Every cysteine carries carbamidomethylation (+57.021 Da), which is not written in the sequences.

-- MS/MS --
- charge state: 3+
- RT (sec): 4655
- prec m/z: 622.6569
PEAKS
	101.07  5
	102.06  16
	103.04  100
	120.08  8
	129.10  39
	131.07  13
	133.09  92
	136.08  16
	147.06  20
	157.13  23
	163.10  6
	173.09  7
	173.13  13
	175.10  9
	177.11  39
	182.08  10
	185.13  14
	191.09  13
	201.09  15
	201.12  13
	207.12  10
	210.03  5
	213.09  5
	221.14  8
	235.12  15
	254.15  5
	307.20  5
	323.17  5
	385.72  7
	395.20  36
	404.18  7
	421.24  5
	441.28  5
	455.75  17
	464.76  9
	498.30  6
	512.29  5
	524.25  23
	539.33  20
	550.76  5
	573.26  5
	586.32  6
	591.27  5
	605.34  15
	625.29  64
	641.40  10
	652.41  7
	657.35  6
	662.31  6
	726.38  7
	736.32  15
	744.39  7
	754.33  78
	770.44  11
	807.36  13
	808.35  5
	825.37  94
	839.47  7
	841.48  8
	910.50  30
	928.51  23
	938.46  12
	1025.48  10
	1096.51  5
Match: ALKQSLEASLAETEGRY
Certainty: secure, 99%
Calculated monoisotopic mass: 1864.9531 Da; Precursor error: -2.2 ppm; Explained intensity: 55%; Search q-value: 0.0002; Protein: Keratin, type I cytoskeletal 10 (KRT10, P13645); Species: Homo sapiens; Precursor neutral mass: 1864.949 Da
Peak labels: 182.08 [y1], 395.20 [y3], 524.25 [y4], 625.29 [y5], 754.33 [y6], 825.37 [y7], 938.46 [y8], 1025.48 [y9], 185.13 [b2], 441.28 [b4], 641.40 [b6], 770.44 [b7], 385.72 [b7^2], 841.48 [b8], 421.24 [b8^2], 928.51 [b9], 464.76 [b9^2], 736.32 [y6-18], 807.36 [y7-18], 404.18 [y7-18^2], 910.50 [b9-18], 455.75 [b9-18^2], 512.29 [b10-18^2], 157.13 [a2], 173.09 [int. EA-28], 173.13 [int. SL-28], 201.09 [int. EA], 201.12 [int. SL], 101.07 [Imm-Q], 102.06 [Imm-E], 136.08 [Imm-Y]

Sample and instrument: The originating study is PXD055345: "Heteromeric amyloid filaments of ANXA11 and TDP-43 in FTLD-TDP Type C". Sample organism: Homo sapiens. The peptides come from proteins digested with chymotrypsin. Instrument used: Q Exactive Plus. Fragmentation used: HCD.